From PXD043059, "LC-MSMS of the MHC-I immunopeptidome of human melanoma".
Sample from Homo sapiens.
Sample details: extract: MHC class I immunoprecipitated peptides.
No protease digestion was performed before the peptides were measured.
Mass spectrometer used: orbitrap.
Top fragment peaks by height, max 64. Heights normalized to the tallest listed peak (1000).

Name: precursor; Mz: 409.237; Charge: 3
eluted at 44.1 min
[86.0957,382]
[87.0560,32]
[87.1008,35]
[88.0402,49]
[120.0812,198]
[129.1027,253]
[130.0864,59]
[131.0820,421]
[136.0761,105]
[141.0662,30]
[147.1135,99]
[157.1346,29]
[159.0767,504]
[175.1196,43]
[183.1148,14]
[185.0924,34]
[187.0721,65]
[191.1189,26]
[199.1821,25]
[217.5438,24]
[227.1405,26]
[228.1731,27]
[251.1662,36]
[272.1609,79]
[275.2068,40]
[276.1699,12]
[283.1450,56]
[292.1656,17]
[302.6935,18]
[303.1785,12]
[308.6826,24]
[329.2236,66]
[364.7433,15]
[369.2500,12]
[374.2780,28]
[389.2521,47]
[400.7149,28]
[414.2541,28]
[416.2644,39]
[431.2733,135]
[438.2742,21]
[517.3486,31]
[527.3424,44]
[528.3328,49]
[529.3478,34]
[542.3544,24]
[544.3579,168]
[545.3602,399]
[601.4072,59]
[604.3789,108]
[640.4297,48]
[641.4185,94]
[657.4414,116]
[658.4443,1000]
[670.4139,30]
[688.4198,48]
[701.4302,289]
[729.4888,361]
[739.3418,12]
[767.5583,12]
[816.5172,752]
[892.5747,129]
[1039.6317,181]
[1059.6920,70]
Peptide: DAFYKNIVKK
Estimated confidence: 99%
Formula: C58H92N14O15
Theoretical neutral mass: 1224.6867 Da
Taxon: Homo sapiens
Observed mass: 1224.689 Da
Order taken from the database: D1-A2, Y4-K5
Ions assigned: 86.0957 is Imm-L/I | 87.0560 is Imm-N | 88.0402 is a1 | 120.0812 is Imm-F | 129.1027 is y1-H2O | 130.0864 is y1-NH3 | 136.0761 is Imm-Y | 147.1135 is y1 | 159.0767 is a2 | 187.0721 is b2 | 275.2068 is y2 | 374.2780 is y3 | 438.2742 is y7-NH3^2 | 601.4072 is y5 | 739.3418 is b6 | 892.5747 is y7 | 1039.6317 is y8